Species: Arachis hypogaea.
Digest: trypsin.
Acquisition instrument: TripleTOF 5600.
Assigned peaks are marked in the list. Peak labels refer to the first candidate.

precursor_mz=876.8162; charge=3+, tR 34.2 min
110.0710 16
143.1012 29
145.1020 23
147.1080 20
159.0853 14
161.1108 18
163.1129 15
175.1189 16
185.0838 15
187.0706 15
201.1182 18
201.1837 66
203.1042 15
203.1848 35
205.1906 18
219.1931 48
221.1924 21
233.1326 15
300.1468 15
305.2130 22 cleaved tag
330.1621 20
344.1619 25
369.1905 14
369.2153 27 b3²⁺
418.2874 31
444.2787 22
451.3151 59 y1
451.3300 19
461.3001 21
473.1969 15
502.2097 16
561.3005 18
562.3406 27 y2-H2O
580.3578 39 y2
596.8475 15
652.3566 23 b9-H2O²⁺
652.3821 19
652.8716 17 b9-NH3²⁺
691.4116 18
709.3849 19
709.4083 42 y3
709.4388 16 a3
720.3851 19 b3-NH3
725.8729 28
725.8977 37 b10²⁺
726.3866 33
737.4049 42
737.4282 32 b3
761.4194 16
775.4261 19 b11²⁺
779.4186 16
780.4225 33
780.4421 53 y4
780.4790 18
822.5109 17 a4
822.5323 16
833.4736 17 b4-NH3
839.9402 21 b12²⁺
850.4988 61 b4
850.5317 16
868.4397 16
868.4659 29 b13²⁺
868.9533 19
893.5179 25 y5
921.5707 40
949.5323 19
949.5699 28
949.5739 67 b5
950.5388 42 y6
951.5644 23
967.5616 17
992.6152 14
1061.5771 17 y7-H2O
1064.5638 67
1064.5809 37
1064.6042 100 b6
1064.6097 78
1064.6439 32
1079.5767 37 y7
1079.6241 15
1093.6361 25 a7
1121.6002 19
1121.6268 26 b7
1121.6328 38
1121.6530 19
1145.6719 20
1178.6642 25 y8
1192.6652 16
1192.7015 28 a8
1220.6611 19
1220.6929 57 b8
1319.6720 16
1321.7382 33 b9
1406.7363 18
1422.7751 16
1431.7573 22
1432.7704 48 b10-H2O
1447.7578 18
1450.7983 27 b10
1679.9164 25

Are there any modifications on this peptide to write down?
Yes. Modification list: an iTRAQ 8-plex tag on the N-terminus, deamidation on N6 and an iTRAQ 8-plex tag on K18.

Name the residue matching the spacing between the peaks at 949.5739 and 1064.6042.
The peaks are 115.0303 apart, matching asparagine (N) with deamidation with residue mass 115.0269.

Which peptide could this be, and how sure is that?
[iTRAQ8plex]-RFEIVN[Deamidated]GVTEVEGIAEEK[iTRAQ8plex] (secure)

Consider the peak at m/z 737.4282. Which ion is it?
The peak at m/z 737.4282 comes from b3, that is, the first 3 residues (RFE), charge 1+.